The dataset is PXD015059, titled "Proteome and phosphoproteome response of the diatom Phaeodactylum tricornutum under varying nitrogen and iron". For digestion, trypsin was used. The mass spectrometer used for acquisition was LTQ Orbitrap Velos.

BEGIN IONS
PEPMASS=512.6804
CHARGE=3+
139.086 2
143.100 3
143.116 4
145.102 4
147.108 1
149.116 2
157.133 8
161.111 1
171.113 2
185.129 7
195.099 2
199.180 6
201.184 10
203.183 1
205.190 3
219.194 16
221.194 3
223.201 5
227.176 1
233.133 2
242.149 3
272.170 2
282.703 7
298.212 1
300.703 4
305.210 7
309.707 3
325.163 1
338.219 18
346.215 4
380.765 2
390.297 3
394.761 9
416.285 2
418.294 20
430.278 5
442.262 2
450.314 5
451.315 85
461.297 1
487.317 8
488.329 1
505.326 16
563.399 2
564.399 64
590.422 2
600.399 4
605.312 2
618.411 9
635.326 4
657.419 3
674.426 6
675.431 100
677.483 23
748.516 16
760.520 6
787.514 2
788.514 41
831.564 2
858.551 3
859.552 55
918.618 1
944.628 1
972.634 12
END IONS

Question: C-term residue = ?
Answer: Lysine (K).

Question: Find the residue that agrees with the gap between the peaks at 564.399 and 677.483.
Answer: Spacing 113.084 -> leucine or isoleucine (L/I), residue mass 113.084.

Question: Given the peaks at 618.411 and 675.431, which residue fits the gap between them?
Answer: Delta = 57.020; match: glycine (G) (residue mass 57.021).

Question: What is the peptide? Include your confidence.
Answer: [+304.2054]-LSLGIALLK[+304.2054] - 0.99

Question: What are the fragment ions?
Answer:
143.116 internal LG-CO
157.133 internal IA-CO
171.113 internal LG
185.129 internal IA
199.180 internal LL-CO
227.176 internal LL
242.149 internal GIA
282.703 y2 2+
298.212 internal IAL
305.210 tag ion
390.297 a1
418.294 b1
451.315 y1
487.317 b2-H2O
505.326 b2
564.399 y2
600.399 b3-H2O
618.411 b3
657.419 b4-H2O
675.431 b4
677.483 y3
748.516 y4
760.520 a5
788.514 b5
859.552 b6
918.618 y6
972.634 b7

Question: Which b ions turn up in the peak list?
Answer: b1, b2, b3, b4, b5, b6 and b7.